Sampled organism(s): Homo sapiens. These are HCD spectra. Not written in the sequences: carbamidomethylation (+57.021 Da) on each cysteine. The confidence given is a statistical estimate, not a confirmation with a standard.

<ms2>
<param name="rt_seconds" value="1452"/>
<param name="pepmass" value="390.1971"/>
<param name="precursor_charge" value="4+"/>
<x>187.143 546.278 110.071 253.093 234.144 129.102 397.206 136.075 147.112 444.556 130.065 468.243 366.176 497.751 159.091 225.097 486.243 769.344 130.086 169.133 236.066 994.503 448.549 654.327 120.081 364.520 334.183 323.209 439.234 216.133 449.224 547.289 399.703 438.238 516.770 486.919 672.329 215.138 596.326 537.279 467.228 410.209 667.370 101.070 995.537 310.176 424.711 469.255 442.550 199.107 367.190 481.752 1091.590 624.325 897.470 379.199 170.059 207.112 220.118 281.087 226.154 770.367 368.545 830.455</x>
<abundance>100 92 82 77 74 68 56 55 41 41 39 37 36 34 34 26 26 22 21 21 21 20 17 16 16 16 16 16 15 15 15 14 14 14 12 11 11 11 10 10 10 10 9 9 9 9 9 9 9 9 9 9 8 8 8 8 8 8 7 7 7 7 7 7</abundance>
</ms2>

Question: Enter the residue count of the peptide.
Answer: 13 residues long.

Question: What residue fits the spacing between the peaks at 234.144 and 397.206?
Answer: Gap of 163.062 observed, consistent with residue mass 163.063 for tyrosine (Y).

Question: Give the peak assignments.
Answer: {"imm(H)": 110.071, "y1-H2O": 129.102, "y1-NH3": 130.086, "imm(Y)": 136.075, "y1": 147.112, "imm(W)": 159.091, "a2": 187.143, "y3 2+": 199.107, "b2": 215.138, "y2-H2O": 216.133, "DH-CO internal": 225.097, "PK internal": 226.154, "y2": 234.144, "DH internal": 253.093, "PPK internal": 323.209, "y9 3+": 364.520, "LDH internal": 366.176, "y3-H2O": 379.199, "y3": 397.206, "y10 3+": 410.209, "y11 3+": 448.549, "y7 2+": 449.224, "b4": 467.228, "y4": 468.243, "y12 3+": 486.243, "y8 2+": 497.751, "y9 2+": 546.278, "y5": 654.327, "y6": 769.344, "y8": 994.503}

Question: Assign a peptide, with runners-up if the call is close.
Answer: TLDHPPKDWAYSK
Conf.: 0.99

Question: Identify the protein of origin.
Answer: NADH-cytochrome b5 reductase 1 (CYB5R1, Q9UHQ9), residues 242 to 254.

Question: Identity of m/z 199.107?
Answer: The peak at m/z 199.107 is the ion y3 2+, which here means the last 3 residues (YSK), charge 2+.

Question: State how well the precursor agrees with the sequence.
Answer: The m/z should be 390.1979 in theory, so the error is -2.0 ppm.